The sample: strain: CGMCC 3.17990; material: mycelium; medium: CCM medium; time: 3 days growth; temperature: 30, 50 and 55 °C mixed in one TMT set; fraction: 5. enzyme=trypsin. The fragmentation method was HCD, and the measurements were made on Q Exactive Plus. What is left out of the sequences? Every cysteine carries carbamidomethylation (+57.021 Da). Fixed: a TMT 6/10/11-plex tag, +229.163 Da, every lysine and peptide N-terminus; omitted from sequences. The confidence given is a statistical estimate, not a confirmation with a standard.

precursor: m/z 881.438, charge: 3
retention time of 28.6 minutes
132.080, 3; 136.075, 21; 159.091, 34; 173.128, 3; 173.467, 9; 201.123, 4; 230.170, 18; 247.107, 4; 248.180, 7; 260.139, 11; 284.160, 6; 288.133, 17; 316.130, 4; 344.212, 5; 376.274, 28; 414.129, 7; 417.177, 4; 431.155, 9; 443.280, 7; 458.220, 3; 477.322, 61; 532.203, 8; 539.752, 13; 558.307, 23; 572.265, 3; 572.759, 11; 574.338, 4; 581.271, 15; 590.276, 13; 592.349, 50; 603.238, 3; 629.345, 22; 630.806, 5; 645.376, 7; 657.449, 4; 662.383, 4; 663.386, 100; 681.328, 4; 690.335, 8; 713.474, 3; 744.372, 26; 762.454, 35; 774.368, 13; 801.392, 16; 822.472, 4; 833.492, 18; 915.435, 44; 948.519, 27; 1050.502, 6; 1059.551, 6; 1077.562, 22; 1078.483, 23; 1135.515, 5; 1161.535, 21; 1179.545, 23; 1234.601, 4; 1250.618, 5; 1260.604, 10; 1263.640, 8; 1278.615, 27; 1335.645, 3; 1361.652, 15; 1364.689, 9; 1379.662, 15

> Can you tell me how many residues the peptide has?
Peptide length = 20 residues.

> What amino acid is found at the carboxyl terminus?
Residue: lysine (K).

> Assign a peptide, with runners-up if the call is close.
NVDAN[+0.9840]GNYTVTWEDAVADTK (99%)

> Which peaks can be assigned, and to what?
663.386 [y4], 477.322 [y2], 592.349 [y3], 915.435 [b7], 762.454 [y5], 159.091 [imm W], 376.274 [y1], 948.519 [y7], 1278.615 [b10], 744.372 [b5], 1179.545 [b9], 558.307 [b3], 629.345 [b4], 1077.562 [y8], 136.075 [imm Y], 1161.535 [b9-H2O], 833.492 [y6], 230.170 [cleaved tag], 288.133 [internal TW], 801.392 [b6], 1361.652 [b11-H2O], 1379.662 [b11], 260.139 [internal TW-CO], 1260.604 [b10-H2O], 431.155 [internal WED], 1364.689 [y10], 532.203 [internal TWED], 1263.640 [y9], 443.280 [b2], 645.376 [y4-H2O], 1059.551 [y8-H2O], 344.212 [b1], 1250.618 [a10], 574.338 [y3-H2O], 417.177 [internal TWE], 201.123 [internal TV], 316.130 [internal WE], 173.128 [internal TV-CO]

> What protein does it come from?
Uncharacterized protein (CTHT_0069290, G0SHA3, Chaetomium thermophilum), residues 123 to 142.

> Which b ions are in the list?
b1, b2, b3, b4, b5, b6, b7, b9, b10 and b11.

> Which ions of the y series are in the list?
y1, y2, y3, y4, y5, y6, y7, y8, y9 and y10.